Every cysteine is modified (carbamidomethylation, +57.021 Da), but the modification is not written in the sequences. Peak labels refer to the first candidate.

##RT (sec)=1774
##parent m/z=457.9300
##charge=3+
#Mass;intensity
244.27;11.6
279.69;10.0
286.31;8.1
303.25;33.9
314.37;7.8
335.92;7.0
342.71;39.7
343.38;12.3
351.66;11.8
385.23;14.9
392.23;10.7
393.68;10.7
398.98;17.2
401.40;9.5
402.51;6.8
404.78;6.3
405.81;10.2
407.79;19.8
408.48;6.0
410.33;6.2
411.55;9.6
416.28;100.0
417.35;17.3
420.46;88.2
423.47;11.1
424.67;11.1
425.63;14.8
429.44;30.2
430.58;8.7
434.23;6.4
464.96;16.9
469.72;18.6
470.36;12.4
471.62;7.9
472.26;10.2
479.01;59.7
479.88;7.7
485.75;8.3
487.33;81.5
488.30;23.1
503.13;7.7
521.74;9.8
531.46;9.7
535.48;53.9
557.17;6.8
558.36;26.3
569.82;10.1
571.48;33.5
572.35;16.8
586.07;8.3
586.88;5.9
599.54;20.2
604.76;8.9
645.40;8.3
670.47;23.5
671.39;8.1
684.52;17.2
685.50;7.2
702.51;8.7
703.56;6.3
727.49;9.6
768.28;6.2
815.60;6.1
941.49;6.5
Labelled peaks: 303.25: y2 +QR, 416.28: y3 +L, 487.33: y4 +A, 244.27: y4++, 558.36: y5 +A, 279.69: y5++, 645.40: y6 +S, 702.51: y7 +G, 351.66: y7++, 401.40: y8++ +V, 472.26: b4, 571.48: b5 +V, 286.31: b5++, 670.47: b6 +V, 335.92: b6++, 727.49: b7 +G, 407.79: b8++ +S, 479.01: b10++ +AA, 535.48: b11++ +L, 599.54: b12++ +Q, 314.37: y6-H2O++, 342.71: y7-H2O++, 417.35: y3 isotope, 488.30: y4 isotope, 572.35: b5 isotope, 671.39: b6 isotope
Peptide candidates:
1) KPM(ox)VVVGSAALQR: secure, 99%
Modified residues: oxidation on M3 | Calculated mass: 1370.7704 Da | Share of listed intensity explained: 58% | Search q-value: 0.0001 | Protein's organism: Gallus gallus | Precursor neutral mass: 1370.768 Da | Residues the ladder does not order: K1-V4

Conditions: The sample is from Gallus gallus. Sample details: material: spermatozoa. Enzyme: trypsin. MS used: LTQ Orbitrap Velos. MS2 resolution: low (0.5 m/z tolerance).